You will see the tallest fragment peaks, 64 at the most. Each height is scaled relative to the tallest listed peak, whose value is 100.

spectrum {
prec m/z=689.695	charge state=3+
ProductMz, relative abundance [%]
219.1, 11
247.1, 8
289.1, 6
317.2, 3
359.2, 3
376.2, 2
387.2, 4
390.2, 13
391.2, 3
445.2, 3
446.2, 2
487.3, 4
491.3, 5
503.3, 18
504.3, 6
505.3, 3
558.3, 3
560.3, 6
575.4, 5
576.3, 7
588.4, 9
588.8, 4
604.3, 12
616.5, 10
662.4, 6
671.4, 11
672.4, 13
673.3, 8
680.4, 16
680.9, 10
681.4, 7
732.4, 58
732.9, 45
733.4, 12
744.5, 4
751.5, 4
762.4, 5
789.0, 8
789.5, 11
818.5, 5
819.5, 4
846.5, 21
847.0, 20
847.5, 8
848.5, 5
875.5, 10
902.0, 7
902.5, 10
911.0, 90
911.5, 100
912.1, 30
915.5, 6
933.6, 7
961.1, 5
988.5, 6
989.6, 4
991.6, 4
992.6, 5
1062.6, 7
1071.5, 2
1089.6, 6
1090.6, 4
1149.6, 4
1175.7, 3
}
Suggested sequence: FVEDIPWAHLDIAGVAWK, fairly high
Mods: none; Elemental formula: C100H143N23O25; Bond coverage: 7 of 17; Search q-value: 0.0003; Observed mass: 2066.063 Da
Annotated peaks:
- 219.1: a2
- 247.1: b2
- 376.2: b3
- 387.2: y3-NH3
- 491.3: b4
- 503.3: y4
- 504.3: y4 iso1
- 560.3: y5
- 604.3: b5
- 662.4: b11^2
- 732.4: y13^2
- 744.5: y7
- 789.0: y14^2
- 846.5: y15^2
- 911.0: y16^2

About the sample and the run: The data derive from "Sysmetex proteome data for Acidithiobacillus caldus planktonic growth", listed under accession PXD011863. The sample was taken from Acidithiobacillus caldus. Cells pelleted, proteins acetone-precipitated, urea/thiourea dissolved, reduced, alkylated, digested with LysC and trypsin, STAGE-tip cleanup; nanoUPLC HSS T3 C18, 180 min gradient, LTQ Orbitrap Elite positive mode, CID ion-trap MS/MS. Sample details: material: planktonic cells. Digestion of the proteins employed trypsin. The peptides were measured on LTQ Orbitrap Elite. Fragment masses are of low resolution, good to about 0.5 m/z.